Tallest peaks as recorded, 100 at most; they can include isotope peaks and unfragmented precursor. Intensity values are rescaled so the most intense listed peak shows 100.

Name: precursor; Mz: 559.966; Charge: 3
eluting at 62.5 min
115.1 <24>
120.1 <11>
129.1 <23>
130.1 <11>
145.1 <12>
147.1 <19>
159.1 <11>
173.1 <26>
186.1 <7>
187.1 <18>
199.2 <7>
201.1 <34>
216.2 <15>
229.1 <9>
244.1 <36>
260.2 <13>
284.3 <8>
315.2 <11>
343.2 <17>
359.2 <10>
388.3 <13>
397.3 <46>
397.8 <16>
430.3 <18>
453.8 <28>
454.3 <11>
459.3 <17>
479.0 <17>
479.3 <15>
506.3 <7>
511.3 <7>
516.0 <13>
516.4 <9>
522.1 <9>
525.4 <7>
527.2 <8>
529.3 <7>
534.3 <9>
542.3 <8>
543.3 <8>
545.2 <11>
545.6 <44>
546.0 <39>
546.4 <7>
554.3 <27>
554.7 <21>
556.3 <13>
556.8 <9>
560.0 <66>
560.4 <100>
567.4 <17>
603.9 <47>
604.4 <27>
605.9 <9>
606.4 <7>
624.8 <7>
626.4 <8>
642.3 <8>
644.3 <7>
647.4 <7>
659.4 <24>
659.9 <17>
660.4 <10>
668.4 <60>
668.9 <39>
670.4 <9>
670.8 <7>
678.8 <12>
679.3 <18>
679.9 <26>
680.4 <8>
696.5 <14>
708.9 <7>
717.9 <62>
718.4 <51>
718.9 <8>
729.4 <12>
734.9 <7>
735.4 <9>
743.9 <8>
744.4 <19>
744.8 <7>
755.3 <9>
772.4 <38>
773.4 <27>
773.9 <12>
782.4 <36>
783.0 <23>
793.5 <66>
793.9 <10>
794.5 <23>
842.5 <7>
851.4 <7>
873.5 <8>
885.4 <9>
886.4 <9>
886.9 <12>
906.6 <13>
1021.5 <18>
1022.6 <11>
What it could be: {"(+43.01)-AEVEGKDLPEHAVLK": "80%"}
Peak labels:
  115.1 b_1
  129.1 y_1-H2O
  147.1 y_1
  244.1 b_2
  260.2 y_2
  315.2 a_3
  343.2 b_3
  359.2 y_3
  397.3 y_7++
  430.3 y_4
  453.8 y_8++
  529.3 b_5
  554.3 precursor-H2O+++
  556.3 b_10++
  567.4 y_5
  603.9 y_11++
  624.8 b_11++
  668.4 y_12++
  696.5 y_6
  717.9 y_13++
  772.4 b_7
  782.4 y_14++
  793.5 y_7
  885.4 b_8
  906.6 y_8
  1021.5 y_9
  1022.6 y_9 isotope

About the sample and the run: The sample derives from Homo sapiens. Enzyme: trypsin. Data were collected with HCD fragmentation on Orbitrap Fusion Lumos. Fragment m/z values are accurate only to about 0.5.